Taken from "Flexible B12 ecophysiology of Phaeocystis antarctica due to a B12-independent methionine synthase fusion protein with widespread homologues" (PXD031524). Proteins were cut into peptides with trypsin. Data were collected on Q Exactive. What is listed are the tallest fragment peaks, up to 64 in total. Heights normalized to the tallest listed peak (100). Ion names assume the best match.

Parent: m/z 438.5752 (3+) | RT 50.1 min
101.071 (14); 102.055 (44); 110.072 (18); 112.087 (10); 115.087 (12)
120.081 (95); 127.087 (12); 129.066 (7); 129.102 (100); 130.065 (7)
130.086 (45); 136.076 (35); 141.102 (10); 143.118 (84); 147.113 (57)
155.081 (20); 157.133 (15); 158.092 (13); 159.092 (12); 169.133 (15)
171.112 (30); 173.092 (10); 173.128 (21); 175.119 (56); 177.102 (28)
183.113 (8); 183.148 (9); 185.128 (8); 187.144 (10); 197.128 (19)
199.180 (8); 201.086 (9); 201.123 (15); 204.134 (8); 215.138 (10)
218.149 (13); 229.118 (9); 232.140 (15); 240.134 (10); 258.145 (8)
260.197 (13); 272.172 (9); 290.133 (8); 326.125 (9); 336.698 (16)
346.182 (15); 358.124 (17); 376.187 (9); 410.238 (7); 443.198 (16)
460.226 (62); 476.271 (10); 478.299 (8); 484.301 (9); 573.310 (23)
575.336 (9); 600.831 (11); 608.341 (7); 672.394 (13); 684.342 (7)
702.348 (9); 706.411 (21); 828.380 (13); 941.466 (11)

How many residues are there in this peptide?
It contains 12 residues.

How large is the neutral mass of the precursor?
(m/z − 1.00728) × 3 = 1312.704 Da.

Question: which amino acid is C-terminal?
Arginine (R)

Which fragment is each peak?
- a1, 102.055
- R-NH3 immonium, 112.087
- y1-NH3, 158.092
- y1, 175.119
- y2, 232.140
- b2-H2O, 240.134
- b2, 258.145
- y3, 346.182
- b4-H2O, 410.238
- y4-NH3, 443.198
- y4, 460.226
- y5, 573.310
- y6-H2O, 684.342
- y6, 702.348

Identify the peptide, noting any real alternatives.
EKGLLAEINNGR - 0.90

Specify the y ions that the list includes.
y1, y2, y3, y4, y5 and y6.

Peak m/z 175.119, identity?
Identity of m/z 175.119: y1 - the last residue (R), charge 1+.